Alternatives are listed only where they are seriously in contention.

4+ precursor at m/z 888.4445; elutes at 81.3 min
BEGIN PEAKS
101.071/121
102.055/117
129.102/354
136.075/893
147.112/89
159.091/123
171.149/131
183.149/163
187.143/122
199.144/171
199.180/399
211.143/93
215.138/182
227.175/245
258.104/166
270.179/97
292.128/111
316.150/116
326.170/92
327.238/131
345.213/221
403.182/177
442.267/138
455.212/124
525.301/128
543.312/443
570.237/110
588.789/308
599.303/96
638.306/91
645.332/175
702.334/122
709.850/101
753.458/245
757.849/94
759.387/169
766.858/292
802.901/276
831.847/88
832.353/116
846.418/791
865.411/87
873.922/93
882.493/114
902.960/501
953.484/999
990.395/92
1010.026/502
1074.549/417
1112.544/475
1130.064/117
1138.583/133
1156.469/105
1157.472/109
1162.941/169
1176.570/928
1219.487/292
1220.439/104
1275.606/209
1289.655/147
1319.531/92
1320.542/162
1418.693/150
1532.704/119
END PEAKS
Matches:
- KVVDTPIEDDYQEITLSSVEIPSKESESSPTK | 99%
Monoisotopic mass: 3549.7461 Da; Error: +0.8 ppm; Bonds covered: 18 of 31; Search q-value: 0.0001; Taxon: Marchantia polymorpha; Precursor neutral mass: 3549.749 Da
Annotation:
* 101.071 = immonium Q
* 102.055 = immonium E
* 129.102 = y1-H2O
* 136.075 = immonium Y
* 147.112 = y1
* 171.149 = internal VV-CO
* 187.143 = internal IT-CO
* 199.144 = internal VV
* 211.143 = b2-NH3
* 215.138 = internal IT
* 292.128 = internal YQ
* 316.150 = y6-NH3++
* 327.238 = b3
* 345.213 = y3
* 403.182 = internal SSVE
* 442.267 = b4
* 455.212 = internal PIED
* 525.301 = b5-H2O
* 543.312 = b5
* 570.237 = internal PIEDD
* 588.789 = y11++
* 638.306 = b11++
* 645.332 = y12++
* 702.334 = b12++
* 709.850 = y13++
* 757.849 = b13-H2O++
* 759.387 = y14++
* 766.858 = b13++
* 802.901 = y15++
* 846.418 = y16++
* 865.411 = b15-NH3++
* 873.922 = b15++
* 882.493 = b8
* 902.960 = y17++
* 953.484 = y18++
* 1010.026 = y19++
* 1074.549 = y20++
* 1112.544 = b10
* 1130.064 = y21-NH3++
* 1138.583 = y21++
* 1176.570 = y11
* 1275.606 = b11
* 1289.655 = y12
* 1418.693 = y13
* 1532.704 = b13

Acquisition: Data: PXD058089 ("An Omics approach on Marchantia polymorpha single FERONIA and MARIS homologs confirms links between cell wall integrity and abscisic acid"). Material from Marchantia polymorpha was analysed. Sample details: run type: fraction series; material: thallus with rhizoids; pooled conditions: Tak-1, Tak-2, Mpfer-1, Mpmri-1; extract: strong cation exchange fractionation; fraction: SCX fraction 7. Cleaved with trypsin. Measured on Q Exactive Plus (HCD).